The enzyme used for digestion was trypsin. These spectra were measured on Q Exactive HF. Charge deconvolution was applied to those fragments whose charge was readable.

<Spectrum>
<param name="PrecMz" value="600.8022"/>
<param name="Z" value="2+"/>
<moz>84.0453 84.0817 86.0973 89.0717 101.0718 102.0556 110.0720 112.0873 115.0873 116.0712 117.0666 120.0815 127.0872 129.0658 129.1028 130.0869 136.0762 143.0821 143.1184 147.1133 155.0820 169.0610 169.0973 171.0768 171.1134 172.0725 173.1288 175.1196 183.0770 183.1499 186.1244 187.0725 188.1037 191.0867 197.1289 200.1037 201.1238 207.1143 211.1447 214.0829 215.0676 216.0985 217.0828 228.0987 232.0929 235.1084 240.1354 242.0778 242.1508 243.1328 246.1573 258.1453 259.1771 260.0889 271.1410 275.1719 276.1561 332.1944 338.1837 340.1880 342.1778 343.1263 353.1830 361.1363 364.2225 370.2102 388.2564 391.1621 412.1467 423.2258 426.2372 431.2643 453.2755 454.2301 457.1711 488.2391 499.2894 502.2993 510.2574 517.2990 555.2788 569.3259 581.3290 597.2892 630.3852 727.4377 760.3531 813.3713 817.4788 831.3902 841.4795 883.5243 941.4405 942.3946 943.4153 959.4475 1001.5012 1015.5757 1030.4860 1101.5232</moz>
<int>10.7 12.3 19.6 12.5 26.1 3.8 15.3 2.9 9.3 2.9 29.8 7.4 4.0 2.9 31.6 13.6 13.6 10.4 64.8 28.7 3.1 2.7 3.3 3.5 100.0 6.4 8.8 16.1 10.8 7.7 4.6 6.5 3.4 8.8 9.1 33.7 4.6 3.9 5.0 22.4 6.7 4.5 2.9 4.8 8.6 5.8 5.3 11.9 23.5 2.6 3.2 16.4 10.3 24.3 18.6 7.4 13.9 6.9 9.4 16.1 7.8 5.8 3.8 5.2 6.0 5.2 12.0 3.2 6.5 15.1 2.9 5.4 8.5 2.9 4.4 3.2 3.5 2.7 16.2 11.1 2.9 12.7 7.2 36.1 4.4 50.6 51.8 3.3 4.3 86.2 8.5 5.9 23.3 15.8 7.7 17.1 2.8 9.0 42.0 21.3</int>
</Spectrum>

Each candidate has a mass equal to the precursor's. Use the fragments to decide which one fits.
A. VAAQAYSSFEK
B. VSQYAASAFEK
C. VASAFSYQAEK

The answer is VAAQAYSSFEK, option A. Tally of matched b and y ions: 13 for A, 4 for B and 6 for C.

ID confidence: good, 90%
Labelled peaks:
| m/z | ion |
|---|---|
| 84.0453 | imm(E-H2O) |
| 84.0817 | imm(K-NH3) |
| 101.0718 | imm(Q) |
| 102.0556 | imm(E) |
| 115.0873 | internal-AA-CO |
| 120.0815 | imm(F) |
| 129.1028 | y1-H2O |
| 130.0869 | y1-NH3 |
| 136.0762 | imm(Y) |
| 143.0821 | internal-AA |
| 143.1184 | a2 |
| 147.1133 | y1 |
| 171.1134 | b2 |
| 200.1037 | internal-AQ |
| 207.1143 | internal-AY-CO |
| 235.1084 | internal-AY |
| 242.1508 | b3 |
| 258.1453 | y2-H2O |
| 271.1410 | internal-AAQ |
| 276.1561 | y2 |
| 342.1778 | internal-AAQA |
| 353.1830 | b4-NH3 |
| 370.2102 | b4 |
| 423.2258 | y3 |
| 510.2574 | y4 |
| 597.2892 | y5 |
| 760.3531 | y6 |
| 831.3902 | y7 |
| 941.4405 | y8-H2O |
| 959.4475 | y8 |
| 1030.4860 | y9 |
| 1101.5232 | y10 |